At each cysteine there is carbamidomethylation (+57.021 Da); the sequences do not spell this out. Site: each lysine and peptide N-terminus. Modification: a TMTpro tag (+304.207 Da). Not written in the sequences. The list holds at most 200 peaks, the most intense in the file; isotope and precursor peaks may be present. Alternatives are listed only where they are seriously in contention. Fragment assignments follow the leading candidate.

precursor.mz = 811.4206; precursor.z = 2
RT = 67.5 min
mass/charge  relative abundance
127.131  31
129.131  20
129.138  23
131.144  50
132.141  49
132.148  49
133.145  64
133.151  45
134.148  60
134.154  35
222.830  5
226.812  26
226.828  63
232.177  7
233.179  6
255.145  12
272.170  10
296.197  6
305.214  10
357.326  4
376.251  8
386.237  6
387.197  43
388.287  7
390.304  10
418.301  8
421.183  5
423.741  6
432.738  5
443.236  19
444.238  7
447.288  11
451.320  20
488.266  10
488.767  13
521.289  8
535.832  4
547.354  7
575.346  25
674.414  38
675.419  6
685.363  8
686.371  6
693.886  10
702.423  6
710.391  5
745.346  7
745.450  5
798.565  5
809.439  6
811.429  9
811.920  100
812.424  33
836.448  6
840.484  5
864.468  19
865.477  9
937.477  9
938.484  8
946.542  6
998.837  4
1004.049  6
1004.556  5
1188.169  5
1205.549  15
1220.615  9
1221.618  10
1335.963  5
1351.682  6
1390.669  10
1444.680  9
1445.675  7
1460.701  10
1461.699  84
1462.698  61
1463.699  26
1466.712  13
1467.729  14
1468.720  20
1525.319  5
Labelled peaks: y2 at 272.170, y4 at 443.236, y6 at 685.363, b1 at 418.301, b5 at 937.477, y2-NH3 at 255.145, a1 at 390.304, cleaved tag at 305.214, reporter ion at 127.131, reporter ion at 129.131, reporter ion at 129.138, reporter ion at 131.144, reporter ion at 132.141, reporter ion at 132.148, reporter ion at 133.145, reporter ion at 133.151, reporter ion at 134.148, reporter ion at 134.154, y4 M+1 at 444.238, y6 M+1 at 686.371, b5 M+1 at 938.484
ID: LCMVEIEGNPR
Estimated probability: 90%
Modified residues: only the fixed ones | Formula: C62[13C]7H117N17[15N]2O21S2 | Theoretical neutral mass: 1620.8288 Da | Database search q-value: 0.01 | Organism: Bdellovibrio bacteriovorus | Neutral mass: 1620.827 Da | Order not fixed by the main ion series: C2-E5, I6-E7, G8-N9, P10-R11

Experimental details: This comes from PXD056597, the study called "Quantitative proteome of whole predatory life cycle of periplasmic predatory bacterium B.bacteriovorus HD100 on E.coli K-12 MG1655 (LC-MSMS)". The sample analysed here came from Bdellovibrio bacteriovorus HD100. The proteins were cleaved with trypsin. Tandem mass spectra were obtained on Orbitrap Fusion Lumos.